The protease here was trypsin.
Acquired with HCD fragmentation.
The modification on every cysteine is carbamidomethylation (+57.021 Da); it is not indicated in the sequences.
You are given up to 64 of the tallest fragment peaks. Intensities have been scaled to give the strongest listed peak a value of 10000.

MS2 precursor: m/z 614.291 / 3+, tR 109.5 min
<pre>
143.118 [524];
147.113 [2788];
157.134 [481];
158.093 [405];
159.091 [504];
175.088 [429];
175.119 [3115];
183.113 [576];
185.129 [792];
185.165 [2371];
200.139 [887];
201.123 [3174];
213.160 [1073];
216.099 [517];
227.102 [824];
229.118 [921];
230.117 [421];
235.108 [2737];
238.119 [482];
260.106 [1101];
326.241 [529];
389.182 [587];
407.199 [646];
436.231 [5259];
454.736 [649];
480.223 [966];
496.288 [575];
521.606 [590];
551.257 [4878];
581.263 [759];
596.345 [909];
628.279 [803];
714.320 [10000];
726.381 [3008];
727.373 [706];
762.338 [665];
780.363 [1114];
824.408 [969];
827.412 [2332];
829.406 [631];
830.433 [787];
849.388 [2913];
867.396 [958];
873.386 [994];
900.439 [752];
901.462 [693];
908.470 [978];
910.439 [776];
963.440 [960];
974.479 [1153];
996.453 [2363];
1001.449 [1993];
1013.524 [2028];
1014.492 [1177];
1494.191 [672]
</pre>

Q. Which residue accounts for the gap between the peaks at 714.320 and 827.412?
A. Delta = 113.092; match: leucine or isoleucine (L/I) (residue mass 113.084).

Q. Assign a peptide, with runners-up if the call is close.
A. {"DNIHTQASFLYDFNR": "99%"}

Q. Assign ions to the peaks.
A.
m/z 158.09: y1-NH3
m/z 175.12: y1
m/z 235.11: SF internal
m/z 436.23: y3
m/z 480.22: b4
m/z 551.26: y4
m/z 581.26: b5
m/z 714.32: y5
m/z 780.36: b7
m/z 827.41: y6
m/z 849.39: b8-H2O
m/z 867.40: b8
m/z 974.48: y7
m/z 996.45: b9-H2O

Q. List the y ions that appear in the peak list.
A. y1, y3, y4, y5, y6 and y7.

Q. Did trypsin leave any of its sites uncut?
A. None.

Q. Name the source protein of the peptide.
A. Putative membrane protein (Bd3258, Q6MIA8, Bdellovibrio bacteriovorus), residues 200 to 214.

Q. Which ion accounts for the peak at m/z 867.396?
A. m/z 867.396: b8, the first 8 residues (DNIHTQAS), charge 1+.